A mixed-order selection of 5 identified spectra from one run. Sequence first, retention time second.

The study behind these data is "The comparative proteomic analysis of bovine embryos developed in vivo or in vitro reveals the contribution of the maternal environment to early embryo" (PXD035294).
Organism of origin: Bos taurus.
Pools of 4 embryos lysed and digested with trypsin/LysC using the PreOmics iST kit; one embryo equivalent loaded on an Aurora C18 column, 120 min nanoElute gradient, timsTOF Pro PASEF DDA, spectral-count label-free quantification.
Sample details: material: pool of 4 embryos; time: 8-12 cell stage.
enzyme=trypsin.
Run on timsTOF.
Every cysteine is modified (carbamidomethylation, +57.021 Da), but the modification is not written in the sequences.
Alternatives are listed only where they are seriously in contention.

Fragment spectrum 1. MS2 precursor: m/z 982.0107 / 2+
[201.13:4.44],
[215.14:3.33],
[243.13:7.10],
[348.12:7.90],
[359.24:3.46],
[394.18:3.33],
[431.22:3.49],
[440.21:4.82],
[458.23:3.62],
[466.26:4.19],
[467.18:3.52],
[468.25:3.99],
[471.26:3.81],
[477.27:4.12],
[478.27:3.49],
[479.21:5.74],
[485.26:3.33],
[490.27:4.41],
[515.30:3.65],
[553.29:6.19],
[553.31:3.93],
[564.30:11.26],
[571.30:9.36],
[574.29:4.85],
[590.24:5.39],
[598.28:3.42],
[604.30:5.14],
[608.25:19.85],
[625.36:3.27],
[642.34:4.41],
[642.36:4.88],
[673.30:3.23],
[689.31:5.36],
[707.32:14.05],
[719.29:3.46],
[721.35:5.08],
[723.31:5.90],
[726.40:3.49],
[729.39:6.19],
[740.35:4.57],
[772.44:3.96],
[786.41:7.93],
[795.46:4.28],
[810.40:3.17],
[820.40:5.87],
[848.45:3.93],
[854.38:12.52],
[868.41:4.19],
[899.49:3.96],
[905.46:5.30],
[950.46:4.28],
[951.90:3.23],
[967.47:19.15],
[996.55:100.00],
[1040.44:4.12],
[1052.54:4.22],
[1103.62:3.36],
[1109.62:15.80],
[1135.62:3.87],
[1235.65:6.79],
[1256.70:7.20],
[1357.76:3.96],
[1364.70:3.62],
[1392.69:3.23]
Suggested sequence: DSYIEVFLPLGSQPELR - secure
Peak identities: y5 642.36; y6 729.39; y7 786.41; y8 899.49; y9 996.55; y10 1109.62; y11 1256.70; b4 479.21; b5 608.25; b6 707.32; b7 854.38; b8 967.47; y9-NH3 2+ 490.27; b3-H2O 348.12; b5-H2O 590.24; b6-H2O 689.31; int IE-CO 215.14; int IE 243.13; int QPEL 468.25
Retention time: 93.6 min

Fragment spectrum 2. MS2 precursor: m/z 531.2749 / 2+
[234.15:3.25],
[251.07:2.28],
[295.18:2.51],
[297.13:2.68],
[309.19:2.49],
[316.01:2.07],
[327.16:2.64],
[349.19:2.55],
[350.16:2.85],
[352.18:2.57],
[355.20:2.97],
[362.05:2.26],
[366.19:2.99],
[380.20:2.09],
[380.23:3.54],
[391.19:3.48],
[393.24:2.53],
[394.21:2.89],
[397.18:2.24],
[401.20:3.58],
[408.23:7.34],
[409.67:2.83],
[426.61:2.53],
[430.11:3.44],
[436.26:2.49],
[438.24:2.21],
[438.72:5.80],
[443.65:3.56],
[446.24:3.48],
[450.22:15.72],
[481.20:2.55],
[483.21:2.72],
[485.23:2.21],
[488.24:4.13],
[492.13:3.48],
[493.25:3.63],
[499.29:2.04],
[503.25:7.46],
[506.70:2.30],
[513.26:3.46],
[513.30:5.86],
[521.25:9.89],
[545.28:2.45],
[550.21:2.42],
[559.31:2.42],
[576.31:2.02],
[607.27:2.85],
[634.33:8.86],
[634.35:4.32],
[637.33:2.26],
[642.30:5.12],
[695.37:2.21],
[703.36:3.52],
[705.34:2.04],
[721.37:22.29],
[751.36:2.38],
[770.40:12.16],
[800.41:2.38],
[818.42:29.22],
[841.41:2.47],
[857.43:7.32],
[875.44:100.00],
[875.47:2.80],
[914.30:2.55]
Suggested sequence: SVGPSLATDKS - secure
Peak identities: y2 234.15; y4 450.22; y5 521.25; y6 634.33; y7 721.37; y8 818.42; y9 875.44; y5-H2O 503.25; y7-H2O 703.36; y7-H2O 2+ 352.18; y8-H2O 800.41; y8-NH3 2+ 401.20; y9-H2O 857.43; b8-H2O 695.37; int GPSL 355.20
Retention time: 18.8 min

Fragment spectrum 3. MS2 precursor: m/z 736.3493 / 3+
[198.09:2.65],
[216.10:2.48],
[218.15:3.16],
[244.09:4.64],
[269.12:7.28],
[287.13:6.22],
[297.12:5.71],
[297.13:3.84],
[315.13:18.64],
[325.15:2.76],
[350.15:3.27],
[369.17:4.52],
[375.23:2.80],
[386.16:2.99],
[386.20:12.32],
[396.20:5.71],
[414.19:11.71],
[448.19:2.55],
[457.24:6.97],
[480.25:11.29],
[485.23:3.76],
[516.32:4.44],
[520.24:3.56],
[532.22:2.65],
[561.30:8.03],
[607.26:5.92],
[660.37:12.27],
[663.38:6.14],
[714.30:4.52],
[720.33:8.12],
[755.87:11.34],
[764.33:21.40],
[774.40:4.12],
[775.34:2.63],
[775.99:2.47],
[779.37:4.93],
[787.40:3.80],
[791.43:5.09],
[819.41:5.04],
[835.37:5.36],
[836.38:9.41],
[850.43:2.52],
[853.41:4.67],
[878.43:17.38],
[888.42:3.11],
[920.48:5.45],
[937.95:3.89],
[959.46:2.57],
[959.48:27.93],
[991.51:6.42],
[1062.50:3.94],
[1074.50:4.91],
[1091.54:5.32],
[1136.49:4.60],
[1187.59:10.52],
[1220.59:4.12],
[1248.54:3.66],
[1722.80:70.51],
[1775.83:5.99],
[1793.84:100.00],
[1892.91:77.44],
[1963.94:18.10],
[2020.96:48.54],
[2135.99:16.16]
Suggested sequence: ADGAVAPDHWLDPSDVWEVK - secure
Peak identities: y3 375.23; y4 561.30; y5 660.37; y8 959.48; y8 2+ 480.25; y9 1074.50; y10 1187.59; y12 2+ 755.87; y14 1722.80; y15 1793.84; y16 1892.91; y17 1963.94; y18 2020.96; y19 2135.99; b3 244.09; b4 315.13; b5 414.19; b6 485.23; y14-NH3 2+ 853.41; y15-H2O 1775.83; y15-H2O 2+ 888.42; y16-H2O 2+ 937.95; b4-H2O 297.12; a3 216.10; a4 287.13; a5 386.20; a6 457.24; int PDH 350.15; int PSDVWE 714.30; int PDHWLD 764.33
Retention time: 79.7 min

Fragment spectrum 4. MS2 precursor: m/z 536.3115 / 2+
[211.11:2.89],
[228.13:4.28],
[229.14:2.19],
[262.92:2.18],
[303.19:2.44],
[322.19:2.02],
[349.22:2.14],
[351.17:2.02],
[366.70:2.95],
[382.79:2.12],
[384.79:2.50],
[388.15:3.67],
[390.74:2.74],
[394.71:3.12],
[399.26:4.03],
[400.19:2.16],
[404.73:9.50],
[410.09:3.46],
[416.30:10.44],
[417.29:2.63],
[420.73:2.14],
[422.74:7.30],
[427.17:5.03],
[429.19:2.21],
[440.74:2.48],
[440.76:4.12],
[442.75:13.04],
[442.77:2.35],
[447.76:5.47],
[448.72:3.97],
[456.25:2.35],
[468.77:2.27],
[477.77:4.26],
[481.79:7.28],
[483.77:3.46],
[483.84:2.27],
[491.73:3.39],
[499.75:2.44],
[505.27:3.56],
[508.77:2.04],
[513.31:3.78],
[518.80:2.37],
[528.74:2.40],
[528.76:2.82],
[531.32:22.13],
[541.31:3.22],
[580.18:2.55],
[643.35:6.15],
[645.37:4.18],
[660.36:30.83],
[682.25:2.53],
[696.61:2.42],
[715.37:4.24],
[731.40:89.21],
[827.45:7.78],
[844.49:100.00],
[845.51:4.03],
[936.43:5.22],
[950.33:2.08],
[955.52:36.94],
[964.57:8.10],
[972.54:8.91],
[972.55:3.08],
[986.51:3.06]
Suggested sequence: VQLAEDLRK - secure
Peak identities: y3 416.30; y4 531.32; y5 660.36; y6 731.40; y7 844.49; y7 2+ 422.74; y8 972.55; b2 228.13; y4-H2O 513.31; y5-NH3 643.35; y7-NH3 827.45; y8-NH3 955.52; y8-H2O 2+ 477.77; b2-NH3 211.11
Retention time: 20.4 min

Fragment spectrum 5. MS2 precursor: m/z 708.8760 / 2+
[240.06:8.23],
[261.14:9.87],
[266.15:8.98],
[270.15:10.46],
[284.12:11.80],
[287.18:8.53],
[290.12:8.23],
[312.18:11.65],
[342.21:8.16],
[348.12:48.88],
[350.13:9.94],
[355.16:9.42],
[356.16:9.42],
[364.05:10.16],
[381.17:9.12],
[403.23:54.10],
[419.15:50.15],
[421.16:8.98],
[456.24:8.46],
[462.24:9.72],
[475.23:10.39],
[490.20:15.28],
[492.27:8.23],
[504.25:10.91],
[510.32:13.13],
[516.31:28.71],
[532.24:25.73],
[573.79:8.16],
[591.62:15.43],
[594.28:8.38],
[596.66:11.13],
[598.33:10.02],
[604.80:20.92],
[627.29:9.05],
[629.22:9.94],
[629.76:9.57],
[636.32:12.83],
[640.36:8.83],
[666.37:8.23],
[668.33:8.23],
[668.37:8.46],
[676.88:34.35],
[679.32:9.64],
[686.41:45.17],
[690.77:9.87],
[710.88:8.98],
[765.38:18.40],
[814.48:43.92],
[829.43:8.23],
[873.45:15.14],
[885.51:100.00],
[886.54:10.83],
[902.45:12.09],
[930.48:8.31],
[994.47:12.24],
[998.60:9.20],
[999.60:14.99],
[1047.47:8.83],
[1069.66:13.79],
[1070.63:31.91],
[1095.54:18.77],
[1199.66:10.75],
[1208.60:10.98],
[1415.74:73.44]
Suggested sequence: M[Oxidation]AEAIAQGLIQAGK - secure
Peak identities: y4 403.23; y5 516.31; y7 686.41; y8 814.48; y9 885.51; y10 998.60; b3 348.12; b4 419.15; b5 532.24; b3-CH4SO 284.12; b4-CH4SO 355.16; a5 504.25
Retention time: 48.5 min